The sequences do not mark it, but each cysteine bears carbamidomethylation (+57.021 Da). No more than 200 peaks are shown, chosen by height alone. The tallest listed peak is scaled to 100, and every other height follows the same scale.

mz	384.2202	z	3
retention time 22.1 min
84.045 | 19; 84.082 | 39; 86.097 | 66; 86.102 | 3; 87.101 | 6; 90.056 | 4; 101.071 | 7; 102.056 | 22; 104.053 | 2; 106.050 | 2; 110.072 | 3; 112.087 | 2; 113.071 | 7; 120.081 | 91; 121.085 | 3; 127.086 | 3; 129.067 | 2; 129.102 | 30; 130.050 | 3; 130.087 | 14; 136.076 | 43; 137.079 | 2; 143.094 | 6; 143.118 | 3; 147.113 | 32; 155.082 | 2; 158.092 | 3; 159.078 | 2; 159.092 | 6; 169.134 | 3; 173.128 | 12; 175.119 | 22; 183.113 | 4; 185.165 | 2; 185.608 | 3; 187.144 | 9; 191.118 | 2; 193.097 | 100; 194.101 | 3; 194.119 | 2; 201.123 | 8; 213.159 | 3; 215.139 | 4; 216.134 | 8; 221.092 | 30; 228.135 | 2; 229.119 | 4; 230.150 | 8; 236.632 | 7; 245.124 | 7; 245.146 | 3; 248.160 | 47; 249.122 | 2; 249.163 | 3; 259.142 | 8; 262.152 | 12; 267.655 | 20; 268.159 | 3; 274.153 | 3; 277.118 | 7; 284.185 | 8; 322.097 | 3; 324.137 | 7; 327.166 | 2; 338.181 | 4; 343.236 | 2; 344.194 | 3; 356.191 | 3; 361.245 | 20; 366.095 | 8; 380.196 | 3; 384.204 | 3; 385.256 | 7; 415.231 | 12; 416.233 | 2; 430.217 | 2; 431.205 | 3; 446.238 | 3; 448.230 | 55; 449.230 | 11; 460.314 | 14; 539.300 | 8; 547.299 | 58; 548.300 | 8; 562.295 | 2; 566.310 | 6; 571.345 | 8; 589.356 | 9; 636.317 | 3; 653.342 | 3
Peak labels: {"84.045": "Imm-E-18", "84.082": "Imm-K-17", "86.097": "Imm-L/I", "87.101": "Imm-L/I isotope", "101.071": "Imm-Q", "102.056": "Imm-E", "120.081": "Imm-F", "121.085": "Imm-F isotope", "129.102": "y1-18", "130.087": "y1-17", "147.113": "y1", "216.134": "b2", "230.150": "y2-18", "248.160": "y2", "249.163": "y2 isotope", "327.166": "b3-17", "343.236": "y3-18", "344.194": "b3", "361.245": "y3", "415.231": "b4", "416.233": "b4 isotope", "460.314": "y4", "562.295": "b5", "571.345": "y5-18", "589.356": "y5"}
Peptide candidates:
1. SKQAFEVLTK, probability 99%
Mods: none
Theoretical neutral mass: 1149.6394 Da
Precursor error: -0.5 ppm
Bonds covered: 8 of 9
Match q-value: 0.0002
Protein match: Large ribosomal subunit protein uL4 (rplD, Q1D774)
Protein's organism: Myxococcus xanthus
Precursor neutral mass: 1149.639 Da

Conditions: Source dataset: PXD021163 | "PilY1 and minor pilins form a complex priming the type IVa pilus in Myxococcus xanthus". The sample derives from Myxococcus xanthus DK 1622. Conditions of this sample: strain: DK1622 derivative. Digestion: trypsin. The peptides were measured on Q Exactive.